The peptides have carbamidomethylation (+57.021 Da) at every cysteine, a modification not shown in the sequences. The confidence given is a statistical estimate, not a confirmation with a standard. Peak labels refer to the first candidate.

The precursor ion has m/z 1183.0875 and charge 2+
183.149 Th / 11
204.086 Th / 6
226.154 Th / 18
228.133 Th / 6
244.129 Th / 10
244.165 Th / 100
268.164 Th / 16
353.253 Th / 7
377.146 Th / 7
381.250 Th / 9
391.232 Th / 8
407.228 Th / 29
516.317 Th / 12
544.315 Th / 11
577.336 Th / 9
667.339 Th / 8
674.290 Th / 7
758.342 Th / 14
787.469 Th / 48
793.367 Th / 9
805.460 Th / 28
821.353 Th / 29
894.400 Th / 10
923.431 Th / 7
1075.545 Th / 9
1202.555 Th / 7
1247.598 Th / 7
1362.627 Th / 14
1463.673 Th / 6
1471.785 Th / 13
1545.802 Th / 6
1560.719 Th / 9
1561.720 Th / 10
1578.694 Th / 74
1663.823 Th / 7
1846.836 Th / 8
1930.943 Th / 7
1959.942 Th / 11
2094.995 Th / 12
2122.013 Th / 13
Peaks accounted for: 244.165 -> y2 | 407.228 -> y3 | 577.336 -> y5 | 787.469 -> y7 | 674.290 -> b5 | 821.353 -> b6 | 1202.555 -> b10 | 1463.673 -> b12 | 1578.694 -> b13 | 923.431 -> b16²⁺ | 2122.013 -> b18 | 226.154 -> y2-H2O | 793.367 -> a6 | 228.133 -> int. NL | 268.164 -> int. PLG | 377.146 -> int. NFD | 381.250 -> int. PLGL | 544.315 -> int. PLGLY
Putative peptide: TDDRWFPGNLNFDPLGLYPK
Match probability: 90%
PTMs: none
Error: +2.8 ppm
Explained intensity: 64%
Bonds covered: 9 of 19
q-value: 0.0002
Protein: Protein fucoxanthin chlorophyll a/c protein (Lhcr10, B7GCV9)
Protein positions: 163-182
Species: Phaeodactylum tricornutum
Observed mass: 2364.160 Da

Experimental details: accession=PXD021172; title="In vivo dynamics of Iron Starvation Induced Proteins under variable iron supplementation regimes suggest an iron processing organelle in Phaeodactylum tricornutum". The biological source of the sample is Phaeodactylum tricornutum. Experimental condition: material: cells. Cleavage enzyme: trypsin. Mass spectrometer: Q Exactive Plus.